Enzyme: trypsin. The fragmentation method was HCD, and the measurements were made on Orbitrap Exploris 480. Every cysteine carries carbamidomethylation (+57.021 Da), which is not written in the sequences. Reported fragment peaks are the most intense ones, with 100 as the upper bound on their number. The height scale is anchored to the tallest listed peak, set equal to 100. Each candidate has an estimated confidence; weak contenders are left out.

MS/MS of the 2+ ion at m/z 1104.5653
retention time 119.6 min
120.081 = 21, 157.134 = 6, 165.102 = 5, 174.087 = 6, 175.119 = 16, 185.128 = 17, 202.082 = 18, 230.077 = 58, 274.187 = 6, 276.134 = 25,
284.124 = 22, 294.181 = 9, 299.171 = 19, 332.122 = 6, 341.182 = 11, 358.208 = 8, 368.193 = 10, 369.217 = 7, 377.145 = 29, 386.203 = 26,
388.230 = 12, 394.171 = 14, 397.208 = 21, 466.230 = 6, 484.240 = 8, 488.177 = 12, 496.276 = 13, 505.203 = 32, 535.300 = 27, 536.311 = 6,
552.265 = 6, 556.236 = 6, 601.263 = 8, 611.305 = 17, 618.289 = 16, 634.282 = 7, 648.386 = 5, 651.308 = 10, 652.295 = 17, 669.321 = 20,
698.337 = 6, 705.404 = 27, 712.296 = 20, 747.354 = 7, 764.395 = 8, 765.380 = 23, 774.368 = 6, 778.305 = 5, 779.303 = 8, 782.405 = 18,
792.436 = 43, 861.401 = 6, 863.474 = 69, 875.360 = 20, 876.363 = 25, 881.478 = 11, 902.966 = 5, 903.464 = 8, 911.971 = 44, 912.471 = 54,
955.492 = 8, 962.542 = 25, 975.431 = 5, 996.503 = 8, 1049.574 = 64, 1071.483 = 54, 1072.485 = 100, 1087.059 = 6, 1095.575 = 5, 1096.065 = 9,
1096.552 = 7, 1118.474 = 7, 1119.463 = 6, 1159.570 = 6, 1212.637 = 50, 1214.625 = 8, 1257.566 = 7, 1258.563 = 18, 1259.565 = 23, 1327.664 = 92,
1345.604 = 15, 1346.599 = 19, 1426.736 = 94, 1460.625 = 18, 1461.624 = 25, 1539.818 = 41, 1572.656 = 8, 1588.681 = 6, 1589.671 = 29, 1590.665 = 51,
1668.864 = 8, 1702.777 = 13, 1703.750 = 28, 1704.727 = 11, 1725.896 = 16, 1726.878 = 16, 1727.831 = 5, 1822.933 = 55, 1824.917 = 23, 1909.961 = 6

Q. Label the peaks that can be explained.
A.
175.119,y(1)
274.187,y(2)
388.230,y(3)
535.300,y(4)
648.386,y(5)
705.404,y(6)
792.436,y(7)
863.474,y(8)
962.542,y(9)
1049.574,y(10)
1212.637,y(11)
1327.664,y(12)
1426.736,y(13)
1539.818,y(14)
1668.864,y(15)
1725.896,y(16)
1822.933,y(17)
911.971,y(17)++
1909.961,y(18)
955.492,y(18)++
185.128,b(2)
299.171,b(3)
386.203,b(4)
669.321,b(7)
782.405,b(8)
881.478,b(9)
996.503,b(10)
1159.570,b(11)
902.966,y(17)-H2O++
903.464,y(17)-NH3++
368.193,b(4)-H2O
466.230,b(5)-NH3
651.308,b(7)-H2O
652.295,b(7)-NH3
764.395,b(8)-H2O
765.380,b(8)-NH3
157.134,a(2)
358.208,a(4)
1096.065,parent-NH3++
174.087,int NS-CO
202.082,int NS
284.124,int PGE
397.208,int PGEI
496.276,int PGEIV
611.305,int PGEIVD
120.081,imm(F)
912.471,y(17)++ isotope

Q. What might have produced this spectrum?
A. LANSPGEIVDYSVASGIFNVR
Match confidence: secure, 99%
Could also be: none found
Looks chimeric with: DNFQIEDSWPVYCEEFK [z=2] - b(2) 230.077, y(2) 294.181, b(3) 377.145, b(4) 505.203, y(4) 552.265, b(5) 618.289, y(5) 712.296, y(6) 875.360, y(8) 1071.483, y(9) 1257.566